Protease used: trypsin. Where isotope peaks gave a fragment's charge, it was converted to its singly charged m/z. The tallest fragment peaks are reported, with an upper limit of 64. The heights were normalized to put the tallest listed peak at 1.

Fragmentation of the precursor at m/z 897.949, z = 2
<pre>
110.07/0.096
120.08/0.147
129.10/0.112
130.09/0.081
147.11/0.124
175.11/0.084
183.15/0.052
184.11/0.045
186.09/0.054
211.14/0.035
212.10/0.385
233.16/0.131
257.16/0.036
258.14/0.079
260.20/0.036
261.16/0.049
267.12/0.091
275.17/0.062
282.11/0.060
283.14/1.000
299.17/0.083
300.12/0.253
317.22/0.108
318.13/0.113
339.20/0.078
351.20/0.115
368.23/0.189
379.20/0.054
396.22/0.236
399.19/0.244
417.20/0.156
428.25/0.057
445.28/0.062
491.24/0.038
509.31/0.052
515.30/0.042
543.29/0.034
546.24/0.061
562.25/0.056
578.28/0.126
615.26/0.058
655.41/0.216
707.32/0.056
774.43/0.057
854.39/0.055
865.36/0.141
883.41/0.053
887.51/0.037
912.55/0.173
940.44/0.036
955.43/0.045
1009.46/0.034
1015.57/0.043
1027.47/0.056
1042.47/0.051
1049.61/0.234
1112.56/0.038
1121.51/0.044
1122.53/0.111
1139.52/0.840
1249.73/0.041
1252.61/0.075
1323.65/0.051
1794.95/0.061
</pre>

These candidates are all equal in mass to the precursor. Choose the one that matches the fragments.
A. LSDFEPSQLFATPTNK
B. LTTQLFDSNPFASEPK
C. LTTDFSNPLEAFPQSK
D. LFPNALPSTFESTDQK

Option D, LFPNALPSTFESTDQK.

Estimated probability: 99%
Assigned peaks: internal PNA = 283.14; y10 = 1139.52; internal EST-H2O = 300.12; internal PNAL = 396.22; immonium F = 120.08; a2 = 233.16; y5 = 578.28; y1 = 147.11; internal EST = 318.13; y1-H2O = 129.10; internal NAL = 299.17; y1-NH3 = 130.09; y2-NH3 = 258.14; y11 = 1252.61; y2 = 275.17; internal PSTFE = 562.25; y6 = 707.32; y7 = 854.39; y12 = 1323.65; y9 = 1042.47; b2 = 261.16; y8 = 955.43; y10-H2O = 1121.51; y4 = 491.24; y2-H2O = 257.16; b5 = 543.29